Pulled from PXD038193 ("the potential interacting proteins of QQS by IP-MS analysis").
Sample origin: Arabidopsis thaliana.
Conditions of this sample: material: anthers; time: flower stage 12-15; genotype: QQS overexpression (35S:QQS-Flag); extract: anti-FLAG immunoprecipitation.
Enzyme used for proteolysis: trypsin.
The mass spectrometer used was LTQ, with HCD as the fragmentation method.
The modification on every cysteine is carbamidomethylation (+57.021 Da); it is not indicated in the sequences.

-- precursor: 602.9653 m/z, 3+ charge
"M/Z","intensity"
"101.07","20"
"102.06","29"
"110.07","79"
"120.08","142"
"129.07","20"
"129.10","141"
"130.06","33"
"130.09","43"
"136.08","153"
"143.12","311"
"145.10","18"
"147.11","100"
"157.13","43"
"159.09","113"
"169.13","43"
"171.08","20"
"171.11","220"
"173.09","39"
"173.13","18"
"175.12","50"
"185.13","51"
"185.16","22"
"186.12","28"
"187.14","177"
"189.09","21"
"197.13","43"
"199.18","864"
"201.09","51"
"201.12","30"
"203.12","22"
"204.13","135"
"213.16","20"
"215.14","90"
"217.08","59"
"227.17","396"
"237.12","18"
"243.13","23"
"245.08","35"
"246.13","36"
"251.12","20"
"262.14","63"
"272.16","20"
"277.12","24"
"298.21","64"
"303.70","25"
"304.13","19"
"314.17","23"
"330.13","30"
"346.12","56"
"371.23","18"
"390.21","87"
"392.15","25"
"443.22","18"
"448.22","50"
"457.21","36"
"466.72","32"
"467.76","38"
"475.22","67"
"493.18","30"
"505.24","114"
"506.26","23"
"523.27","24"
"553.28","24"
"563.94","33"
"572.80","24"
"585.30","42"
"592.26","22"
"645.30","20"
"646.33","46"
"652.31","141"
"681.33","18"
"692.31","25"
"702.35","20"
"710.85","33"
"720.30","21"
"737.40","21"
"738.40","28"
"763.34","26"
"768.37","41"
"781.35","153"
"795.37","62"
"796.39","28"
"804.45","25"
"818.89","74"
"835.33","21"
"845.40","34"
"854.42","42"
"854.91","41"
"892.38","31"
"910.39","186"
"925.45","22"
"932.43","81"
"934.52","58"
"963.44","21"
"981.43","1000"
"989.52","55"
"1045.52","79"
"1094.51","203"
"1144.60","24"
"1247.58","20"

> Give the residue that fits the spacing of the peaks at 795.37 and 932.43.
It works out to 137.06, which fits histidine (H) (residue mass 137.06).

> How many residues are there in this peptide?
Residue count: 15.

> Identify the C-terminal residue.
Lysine [K].

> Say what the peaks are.
ion	m/z
immonium Q	101.07
immonium E	102.06
immonium H	110.07
immonium F	120.08
y1-H2O	129.10
y1-NH3	130.09
immonium Y	136.08
a2	143.12
y1	147.11
immonium W	159.09
b2	171.11
y2-H2O	186.12
y2	204.13
b3	272.16
int. TDE	346.12
y3	390.21
int. DEF	392.15
y7++	466.72
y8++	523.27
y4	553.28
y9++	572.80
b6-H2O	645.30
y10++	646.33
y5	681.33
y11-NH3++	702.35
y11++	710.85
y12++	768.37
y6	795.37
y13++	818.89
y14-H2O++	845.40
y14++	854.42
y7	932.43
y8	1045.52
y9	1144.60

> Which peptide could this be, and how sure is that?
VATDEFVLHNQYWGK (99%)

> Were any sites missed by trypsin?
None.